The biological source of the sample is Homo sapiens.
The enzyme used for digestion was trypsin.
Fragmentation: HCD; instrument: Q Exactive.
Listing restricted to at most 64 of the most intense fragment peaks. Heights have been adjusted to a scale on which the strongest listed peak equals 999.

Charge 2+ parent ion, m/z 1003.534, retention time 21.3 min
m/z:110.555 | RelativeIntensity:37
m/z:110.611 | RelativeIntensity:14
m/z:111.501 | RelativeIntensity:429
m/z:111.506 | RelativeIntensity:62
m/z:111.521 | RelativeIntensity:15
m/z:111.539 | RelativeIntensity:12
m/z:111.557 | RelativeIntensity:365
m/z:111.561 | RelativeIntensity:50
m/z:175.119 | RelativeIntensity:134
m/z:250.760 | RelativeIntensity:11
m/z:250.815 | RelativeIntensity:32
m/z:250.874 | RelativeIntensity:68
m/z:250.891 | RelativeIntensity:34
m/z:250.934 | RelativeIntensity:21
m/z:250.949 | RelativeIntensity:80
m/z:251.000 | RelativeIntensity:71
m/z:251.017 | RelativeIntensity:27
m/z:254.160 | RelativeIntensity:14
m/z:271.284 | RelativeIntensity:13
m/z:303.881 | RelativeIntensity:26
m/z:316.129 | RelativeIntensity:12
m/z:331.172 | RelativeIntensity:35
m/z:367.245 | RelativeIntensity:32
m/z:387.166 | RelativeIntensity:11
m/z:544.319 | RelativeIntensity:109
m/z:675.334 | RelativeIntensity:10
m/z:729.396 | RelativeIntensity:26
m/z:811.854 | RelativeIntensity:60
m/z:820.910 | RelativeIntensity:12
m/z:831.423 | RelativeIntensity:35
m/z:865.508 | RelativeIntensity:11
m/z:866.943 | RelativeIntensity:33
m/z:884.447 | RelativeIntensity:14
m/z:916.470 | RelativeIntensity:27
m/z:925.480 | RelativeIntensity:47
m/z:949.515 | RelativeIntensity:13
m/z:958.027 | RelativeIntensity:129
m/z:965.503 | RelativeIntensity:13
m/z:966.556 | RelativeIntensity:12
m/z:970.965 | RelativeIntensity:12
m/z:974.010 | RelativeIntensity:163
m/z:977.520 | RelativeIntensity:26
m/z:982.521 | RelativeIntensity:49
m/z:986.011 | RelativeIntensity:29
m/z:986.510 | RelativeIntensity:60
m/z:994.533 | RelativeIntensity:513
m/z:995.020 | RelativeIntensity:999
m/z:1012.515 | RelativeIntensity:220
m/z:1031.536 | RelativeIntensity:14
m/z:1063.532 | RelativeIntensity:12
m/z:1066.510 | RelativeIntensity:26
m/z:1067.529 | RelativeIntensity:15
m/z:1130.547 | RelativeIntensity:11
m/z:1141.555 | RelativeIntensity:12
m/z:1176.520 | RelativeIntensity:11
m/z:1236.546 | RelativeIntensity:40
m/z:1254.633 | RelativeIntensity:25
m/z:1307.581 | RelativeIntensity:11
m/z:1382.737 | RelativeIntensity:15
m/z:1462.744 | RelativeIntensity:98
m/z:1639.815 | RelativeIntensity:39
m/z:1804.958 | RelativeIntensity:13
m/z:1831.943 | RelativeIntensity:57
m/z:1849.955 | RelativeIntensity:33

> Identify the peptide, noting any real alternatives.
* RPIPC(cam)KLEPGGGAEAQAVR, probability 99%

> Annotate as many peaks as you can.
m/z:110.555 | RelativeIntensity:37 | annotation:n/a
m/z:110.611 | RelativeIntensity:14 | annotation:n/a
m/z:111.501 | RelativeIntensity:429 | annotation:n/a
m/z:111.506 | RelativeIntensity:62 | annotation:n/a
m/z:111.521 | RelativeIntensity:15 | annotation:n/a
m/z:111.539 | RelativeIntensity:12 | annotation:n/a
m/z:111.557 | RelativeIntensity:365 | annotation:n/a
m/z:111.561 | RelativeIntensity:50 | annotation:n/a
m/z:175.119 | RelativeIntensity:134 | annotation:y1
m/z:250.760 | RelativeIntensity:11 | annotation:n/a
m/z:250.815 | RelativeIntensity:32 | annotation:n/a
m/z:250.874 | RelativeIntensity:68 | annotation:n/a
m/z:250.891 | RelativeIntensity:34 | annotation:n/a
m/z:250.934 | RelativeIntensity:21 | annotation:n/a
m/z:250.949 | RelativeIntensity:80 | annotation:n/a
m/z:251.000 | RelativeIntensity:71 | annotation:n/a
m/z:251.017 | RelativeIntensity:27 | annotation:n/a
m/z:254.160 | RelativeIntensity:14 | annotation:b2
m/z:271.284 | RelativeIntensity:13 | annotation:n/a
m/z:303.881 | RelativeIntensity:26 | annotation:n/a
m/z:316.129 | RelativeIntensity:12 | annotation:n/a
m/z:331.172 | RelativeIntensity:35 | annotation:n/a
m/z:367.245 | RelativeIntensity:32 | annotation:b3
m/z:387.166 | RelativeIntensity:11 | annotation:n/a
m/z:544.319 | RelativeIntensity:109 | annotation:y5
m/z:675.334 | RelativeIntensity:10 | annotation:n/a
m/z:729.396 | RelativeIntensity:26 | annotation:n/a
m/z:811.854 | RelativeIntensity:60 | annotation:n/a
m/z:820.910 | RelativeIntensity:12 | annotation:n/a
m/z:831.423 | RelativeIntensity:35 | annotation:b16++
m/z:865.508 | RelativeIntensity:11 | annotation:b7
m/z:866.943 | RelativeIntensity:33 | annotation:b17++
m/z:884.447 | RelativeIntensity:14 | annotation:n/a
m/z:916.470 | RelativeIntensity:27 | annotation:b18++
m/z:925.480 | RelativeIntensity:47 | annotation:y18++
m/z:949.515 | RelativeIntensity:13 | annotation:n/a
m/z:958.027 | RelativeIntensity:129 | annotation:n/a
m/z:965.503 | RelativeIntensity:13 | annotation:n/a
m/z:966.556 | RelativeIntensity:12 | annotation:n/a
m/z:970.965 | RelativeIntensity:12 | annotation:n/a
m/z:974.010 | RelativeIntensity:163 | annotation:n/a
m/z:977.520 | RelativeIntensity:26 | annotation:b8-NH3
m/z:982.521 | RelativeIntensity:49 | annotation:n/a
m/z:986.011 | RelativeIntensity:29 | annotation:n/a
m/z:986.510 | RelativeIntensity:60 | annotation:n/a
m/z:994.533 | RelativeIntensity:513 | annotation:n/a
m/z:995.020 | RelativeIntensity:999 | annotation:parent-NH3++
m/z:1012.515 | RelativeIntensity:220 | annotation:y11
m/z:1031.536 | RelativeIntensity:14 | annotation:n/a
m/z:1063.532 | RelativeIntensity:12 | annotation:n/a
m/z:1066.510 | RelativeIntensity:26 | annotation:n/a
m/z:1067.529 | RelativeIntensity:15 | annotation:n/a
m/z:1130.547 | RelativeIntensity:11 | annotation:n/a
m/z:1141.555 | RelativeIntensity:12 | annotation:y12
m/z:1176.520 | RelativeIntensity:11 | annotation:n/a
m/z:1236.546 | RelativeIntensity:40 | annotation:n/a
m/z:1254.633 | RelativeIntensity:25 | annotation:y13
m/z:1307.581 | RelativeIntensity:11 | annotation:n/a
m/z:1382.737 | RelativeIntensity:15 | annotation:y14
m/z:1462.744 | RelativeIntensity:98 | annotation:b14
m/z:1639.815 | RelativeIntensity:39 | annotation:y16
m/z:1804.958 | RelativeIntensity:13 | annotation:n/a
m/z:1831.943 | RelativeIntensity:57 | annotation:b18
m/z:1849.955 | RelativeIntensity:33 | annotation:y18

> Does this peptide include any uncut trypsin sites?
1, on the C-terminal side of K6.

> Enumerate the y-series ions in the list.
y1, y5, y11, y12, y13, y14, y16 and y18.

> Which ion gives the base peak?
m/z 995.020 is due to parent-NH3++, that is, the whole peptide after loss of ammonia.